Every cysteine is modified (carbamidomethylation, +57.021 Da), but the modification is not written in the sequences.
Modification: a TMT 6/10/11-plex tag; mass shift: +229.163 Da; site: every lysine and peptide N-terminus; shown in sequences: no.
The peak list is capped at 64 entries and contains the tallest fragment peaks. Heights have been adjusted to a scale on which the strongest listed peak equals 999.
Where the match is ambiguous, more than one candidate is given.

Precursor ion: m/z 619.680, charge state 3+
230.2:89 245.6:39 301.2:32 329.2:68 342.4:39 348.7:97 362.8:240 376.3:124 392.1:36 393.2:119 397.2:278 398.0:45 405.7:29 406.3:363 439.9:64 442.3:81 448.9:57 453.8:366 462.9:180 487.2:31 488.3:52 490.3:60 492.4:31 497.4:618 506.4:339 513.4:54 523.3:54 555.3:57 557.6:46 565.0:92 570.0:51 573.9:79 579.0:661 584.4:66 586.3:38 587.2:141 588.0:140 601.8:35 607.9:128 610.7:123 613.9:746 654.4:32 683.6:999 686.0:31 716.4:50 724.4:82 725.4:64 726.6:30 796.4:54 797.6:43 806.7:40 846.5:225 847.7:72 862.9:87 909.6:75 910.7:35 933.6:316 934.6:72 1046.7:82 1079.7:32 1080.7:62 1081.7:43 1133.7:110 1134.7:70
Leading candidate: YPPHSLSYPVQIAR (99%)
Chemical formula: C84[13C]4H134N21[15N]O22; Explained intensity: 67%; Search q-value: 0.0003; Residues the ladder does not order: Q11-I12, A13-R14
Interpreted peaks:
* 683.6 = y(6)
* 613.9 = precursor-H2O³⁺
* 579.0 = b(8)-H2O²⁺
* 497.4 = b(7)-H2O²⁺
* 406.3 = b(5)²⁺
* 506.4 = b(7)²⁺
* 933.6 = y(8)
* 397.2 = b(5)-H2O²⁺
* 362.8 = b(4)²⁺
* 846.5 = y(7)
* 462.9 = b(6)²⁺
* 587.2 = b(3)
* 393.2 = b(1)
* 1133.7 = y(10)
* 724.4 = b(4)
* 1046.7 = y(9)
* 934.6 = y(8)+i
* 1134.7 = y(10)+i
* 490.3 = b(2)
* 806.7 = b(12)²⁺
* 586.3 = y(5)
* 686.0 = b(10)²⁺

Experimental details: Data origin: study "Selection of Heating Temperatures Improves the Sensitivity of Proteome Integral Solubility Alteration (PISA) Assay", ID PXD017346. The origin of the sample is Homo sapiens. Recorded for this sample: material: cell line lysate. Protease for the digest: trypsin. The fragmentation method was CID, and the measurements were made on Orbitrap Fusion. The fragment scans are low resolution (about ±0.5 m/z).